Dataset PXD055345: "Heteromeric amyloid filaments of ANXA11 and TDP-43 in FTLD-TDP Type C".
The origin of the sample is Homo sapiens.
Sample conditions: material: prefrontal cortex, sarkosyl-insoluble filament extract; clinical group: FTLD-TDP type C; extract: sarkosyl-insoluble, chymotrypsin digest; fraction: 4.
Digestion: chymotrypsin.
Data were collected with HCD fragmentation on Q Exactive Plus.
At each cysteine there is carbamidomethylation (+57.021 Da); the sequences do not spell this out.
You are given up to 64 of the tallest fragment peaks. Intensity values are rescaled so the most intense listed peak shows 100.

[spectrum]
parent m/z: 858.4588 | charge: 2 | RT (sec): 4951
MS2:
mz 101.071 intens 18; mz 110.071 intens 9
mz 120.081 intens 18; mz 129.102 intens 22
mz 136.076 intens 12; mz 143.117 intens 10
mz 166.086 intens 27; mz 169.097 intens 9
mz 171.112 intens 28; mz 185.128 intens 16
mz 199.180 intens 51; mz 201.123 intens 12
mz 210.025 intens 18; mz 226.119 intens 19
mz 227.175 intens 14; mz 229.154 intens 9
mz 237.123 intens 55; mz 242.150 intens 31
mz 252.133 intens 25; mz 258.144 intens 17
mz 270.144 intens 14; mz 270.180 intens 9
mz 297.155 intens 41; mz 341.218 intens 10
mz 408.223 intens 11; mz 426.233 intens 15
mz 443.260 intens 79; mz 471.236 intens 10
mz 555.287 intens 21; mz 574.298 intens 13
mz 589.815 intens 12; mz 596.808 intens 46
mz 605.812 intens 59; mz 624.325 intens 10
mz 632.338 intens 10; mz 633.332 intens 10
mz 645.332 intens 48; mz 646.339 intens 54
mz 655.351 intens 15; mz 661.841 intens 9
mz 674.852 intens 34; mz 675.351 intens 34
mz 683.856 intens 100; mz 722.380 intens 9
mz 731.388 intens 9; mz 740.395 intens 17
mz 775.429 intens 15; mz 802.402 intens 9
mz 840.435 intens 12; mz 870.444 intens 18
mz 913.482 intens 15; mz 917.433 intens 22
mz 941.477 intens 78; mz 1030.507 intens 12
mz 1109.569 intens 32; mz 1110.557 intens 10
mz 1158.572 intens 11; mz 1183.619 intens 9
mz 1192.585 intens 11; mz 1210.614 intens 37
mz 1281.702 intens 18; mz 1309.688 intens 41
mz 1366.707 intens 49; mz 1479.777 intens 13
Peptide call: TSQTARPQAPATVGLAF (98%)
Mods: none
Calculated monoisotopic mass: 1714.9002 Da
Precursor mass error: +1.6 ppm
Bonds covered: 9 of 16
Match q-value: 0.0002
Organism: Homo sapiens
Stretches of unproven order: T1-R6, P7-Q8, P10-A11
Identified fragments:
y1 166.086
y2 237.123
y8 775.429
b6 645.332
b8 870.444
b9 941.477
b11 1109.569
b11²⁺ 555.287
b12 1210.614
b12²⁺ 605.812
b13 1309.688
b13²⁺ 655.351
b14 1366.707
b14²⁺ 683.856
b15 1479.777
b15²⁺ 740.395
y13-NH3 1281.702
b12-H2O²⁺ 596.808
b13-H2O²⁺ 646.339
b14-H2O²⁺ 674.852
b14-NH3²⁺ 675.351
b15-H2O²⁺ 731.388
a9 913.482
internal GL-CO 143.117
internal AP 169.097
internal GL 171.112
internal LA 185.128
internal TV 201.123
internal PQ 226.119
internal GLA 242.150
internal PAT-H2O 252.133
internal TVG 258.144
internal PAT 270.144
internal VGL 270.180
internal PQA 297.155
internal VGLA 341.218
internal PATVG 426.233
Imm-Q 101.071
Imm-F 120.081